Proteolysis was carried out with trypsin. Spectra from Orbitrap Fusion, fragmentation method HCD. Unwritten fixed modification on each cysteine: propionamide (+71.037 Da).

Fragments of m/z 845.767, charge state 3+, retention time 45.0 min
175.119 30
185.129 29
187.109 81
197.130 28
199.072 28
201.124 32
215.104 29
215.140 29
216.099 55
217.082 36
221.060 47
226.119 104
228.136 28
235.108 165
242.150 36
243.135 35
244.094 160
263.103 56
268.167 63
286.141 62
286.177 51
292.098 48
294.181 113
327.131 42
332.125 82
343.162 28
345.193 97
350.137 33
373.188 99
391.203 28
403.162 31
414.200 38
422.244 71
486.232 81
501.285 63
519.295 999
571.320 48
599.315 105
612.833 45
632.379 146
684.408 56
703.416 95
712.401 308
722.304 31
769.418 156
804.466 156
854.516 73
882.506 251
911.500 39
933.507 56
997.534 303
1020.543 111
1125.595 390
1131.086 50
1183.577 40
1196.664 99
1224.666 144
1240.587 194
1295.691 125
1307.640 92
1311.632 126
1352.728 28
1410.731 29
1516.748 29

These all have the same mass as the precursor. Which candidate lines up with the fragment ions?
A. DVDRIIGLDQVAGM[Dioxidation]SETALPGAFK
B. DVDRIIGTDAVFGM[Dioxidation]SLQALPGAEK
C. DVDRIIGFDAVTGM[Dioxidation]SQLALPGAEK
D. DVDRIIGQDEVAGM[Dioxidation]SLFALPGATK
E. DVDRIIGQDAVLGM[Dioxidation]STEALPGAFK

A
Matched b and y ions: 23 for A, 5 for B, 5 for C, 8 for D and 16 for E.

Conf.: 90%
Peak identities: y5 at 519.295, b10 at 1125.595, b6 at 712.401, b9 at 997.534, b8 at 882.506, y12 at 1240.587, b4-NH3^2 at 235.108, internal-DQ at 244.094, b7 at 769.418, y8 at 804.466, y6 at 632.379, b11 at 1224.666, y13 at 1311.632, b12 at 1295.691, y2 at 294.181, y10 at 1020.543, b5 at 599.315, internal-PGA at 226.119, a11 at 1196.664, internal-PGAF at 373.188, y7 at 703.416, a2 at 187.109, b4 at 486.232, a8 at 854.516, y4 at 422.244, internal-LPG at 268.167, internal-GLD at 286.141, a6 at 684.408, y9 at 933.507, internal-DQ-CO at 216.099, internal-TAL at 286.177, internal-AGM[Dioxidation] at 292.098, a5 at 571.320, internal-GM[Dioxidation] at 221.060, b11^2 at 612.833, y11 at 1183.577, internal-GLDQ at 414.200, internal-SE at 217.082, internal-AL at 185.129, b2 at 215.104, internal-SE-H2O at 199.072, internal-DQV at 343.162, internal-QV at 228.136, b13 at 1352.728